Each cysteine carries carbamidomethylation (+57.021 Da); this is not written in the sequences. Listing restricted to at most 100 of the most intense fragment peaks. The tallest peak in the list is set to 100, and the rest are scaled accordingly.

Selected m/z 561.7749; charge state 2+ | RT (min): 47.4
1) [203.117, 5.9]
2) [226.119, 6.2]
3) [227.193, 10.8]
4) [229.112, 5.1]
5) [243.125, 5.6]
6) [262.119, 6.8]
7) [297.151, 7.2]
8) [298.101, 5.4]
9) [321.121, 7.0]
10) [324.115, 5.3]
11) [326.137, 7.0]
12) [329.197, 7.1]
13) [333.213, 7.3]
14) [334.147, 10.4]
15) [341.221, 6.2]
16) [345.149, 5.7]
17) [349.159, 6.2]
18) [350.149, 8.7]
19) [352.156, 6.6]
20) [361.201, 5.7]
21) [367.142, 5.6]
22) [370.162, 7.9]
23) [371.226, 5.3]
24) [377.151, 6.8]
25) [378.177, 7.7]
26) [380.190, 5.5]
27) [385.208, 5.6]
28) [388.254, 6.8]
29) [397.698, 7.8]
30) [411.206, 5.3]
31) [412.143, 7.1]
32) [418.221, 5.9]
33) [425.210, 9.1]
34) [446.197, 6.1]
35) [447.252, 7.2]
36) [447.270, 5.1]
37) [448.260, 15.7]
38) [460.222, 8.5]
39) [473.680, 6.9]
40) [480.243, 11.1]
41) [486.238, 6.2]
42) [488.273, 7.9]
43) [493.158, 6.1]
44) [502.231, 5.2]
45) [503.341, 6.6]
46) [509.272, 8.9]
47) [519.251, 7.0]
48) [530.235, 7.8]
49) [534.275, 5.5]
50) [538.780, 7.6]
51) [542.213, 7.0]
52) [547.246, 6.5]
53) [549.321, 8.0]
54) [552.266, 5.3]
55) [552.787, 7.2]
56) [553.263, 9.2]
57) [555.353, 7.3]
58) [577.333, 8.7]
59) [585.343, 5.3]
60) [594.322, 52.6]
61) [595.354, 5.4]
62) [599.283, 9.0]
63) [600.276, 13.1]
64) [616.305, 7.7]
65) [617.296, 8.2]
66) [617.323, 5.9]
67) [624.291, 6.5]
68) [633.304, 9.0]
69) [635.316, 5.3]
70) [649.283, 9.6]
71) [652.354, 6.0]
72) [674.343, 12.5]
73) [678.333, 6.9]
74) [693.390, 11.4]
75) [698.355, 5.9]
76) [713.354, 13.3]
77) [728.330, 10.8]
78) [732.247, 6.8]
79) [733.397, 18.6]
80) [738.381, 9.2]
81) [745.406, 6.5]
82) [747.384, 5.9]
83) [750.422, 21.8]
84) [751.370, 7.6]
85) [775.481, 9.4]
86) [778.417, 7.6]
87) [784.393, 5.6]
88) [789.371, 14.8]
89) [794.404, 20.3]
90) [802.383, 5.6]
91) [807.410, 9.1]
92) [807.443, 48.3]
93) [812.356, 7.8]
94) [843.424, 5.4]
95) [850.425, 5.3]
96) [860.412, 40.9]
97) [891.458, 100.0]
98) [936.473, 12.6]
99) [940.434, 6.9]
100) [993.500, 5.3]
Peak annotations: [(298.101, "b3-18"), (333.213, "y3"), (412.143, "b5-18"), (447.252, "y4"), (460.222, "y9-17(2+)"), (553.263, "prec-17(2+)"), (594.322, "y5"), (693.390, "y6"), (733.397, "y7-17"), (750.422, "y7"), (807.443, "y8"), (936.473, "y9"), (993.500, "y10")]
Top hit: EGEGGVFNSVK
Match confidence: 99%
Modifications: none
Chemical formula: C48H75N13O18
Precursor mass error: -0.0 ppm
Backbone bonds with an ion: 8 of 10
Protein match: Probable coatomer subunit zeta (ret3, O74891)
Position in protein: 33-43
Protein's organism: Schizosaccharomyces pombe
Precursor neutral mass: 1121.535 Da
Order not shown by the fragments: S9-K11

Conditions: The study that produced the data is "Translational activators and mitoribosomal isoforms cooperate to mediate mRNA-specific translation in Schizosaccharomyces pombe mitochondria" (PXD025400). Sample: Schizosaccharomyces pombe 927. Sample details: material: mitochondria; extract: anti-cMyc immunoprecipitate. The digesting enzyme was trypsin. Instrument of acquisition: timsTOF Pro.